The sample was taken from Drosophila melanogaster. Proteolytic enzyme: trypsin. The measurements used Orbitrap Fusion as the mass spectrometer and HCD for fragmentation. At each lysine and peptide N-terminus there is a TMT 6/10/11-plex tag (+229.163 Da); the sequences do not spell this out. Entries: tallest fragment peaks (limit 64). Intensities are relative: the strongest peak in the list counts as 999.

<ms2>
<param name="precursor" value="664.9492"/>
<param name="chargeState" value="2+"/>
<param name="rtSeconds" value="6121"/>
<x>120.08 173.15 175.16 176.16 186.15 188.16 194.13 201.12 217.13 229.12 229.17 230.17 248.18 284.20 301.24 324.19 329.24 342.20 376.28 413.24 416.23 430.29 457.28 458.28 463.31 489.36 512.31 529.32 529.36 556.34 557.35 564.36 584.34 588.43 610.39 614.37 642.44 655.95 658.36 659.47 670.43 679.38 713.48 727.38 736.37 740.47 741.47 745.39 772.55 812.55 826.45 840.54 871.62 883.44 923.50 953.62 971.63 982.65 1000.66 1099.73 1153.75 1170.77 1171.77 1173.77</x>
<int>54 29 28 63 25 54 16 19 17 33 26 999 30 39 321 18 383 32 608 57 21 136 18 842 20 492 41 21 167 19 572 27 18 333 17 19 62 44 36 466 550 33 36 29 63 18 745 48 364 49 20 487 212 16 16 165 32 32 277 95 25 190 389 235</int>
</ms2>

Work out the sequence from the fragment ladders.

With a charge of 2+, the precursor at m/z 664.9492 amounts to 1327.884 Da as a neutral molecule.

y series read C-terminus first; origin at water plus a proton (19.018):
y1 376.28: +357.26 = K(+229.16)
y2 489.36: +113.08 = L/I
y3 588.43: +99.07 = V
y4 659.47: +71.04 = A
y5 772.55: +113.08 = L/I
y6 871.62: +99.07 = V
y7 1000.66: +129.04 = E
The whole peptide (MH+) lies 328.23 above the last y ion, matching V with the terminal +229.16

b series, read from the N-terminus, starting from a proton (1.007):
b1 329.24: +328.23 = V with the terminal +229.16
b2 458.28: +129.04 = E
b3 557.35: +99.07 = V
b4 670.43: +113.08 = L/I
b5 741.47: +71.04 = A
b6 840.54: +99.07 = V
b7 953.62: +113.08 = L/I
MH+ less water exceeds the last b ion by 357.26, corresponding to K(+229.16)

For the matched peptide, VEVLAVLK, the calculated mass is 1327.884 Da. The mass differences alone cannot distinguish L from I.

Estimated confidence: 0.99
Assigned peaks:
ion	m/z
y1	376.28
y2	489.36
y3	588.43
y4	659.47
y5	772.55
y6	871.62
y7	1000.66
b1	329.24
b2	458.28
b3	557.35
b4	670.43
b5	741.47
b6	840.54
b7	953.62
y4-NH3	642.44
y7-H2O	982.65
a1	301.24
a2	430.29
a3	529.36
a5	713.48
a6	812.55
precursor-H2O 2+	655.95
int(EV-CO)	201.12
int(EV)	229.12
int(VLA)	284.20
int(EVL-H2O)	324.19
int(EVL)	342.20
int(EVLA)	413.24
whole tag	230.17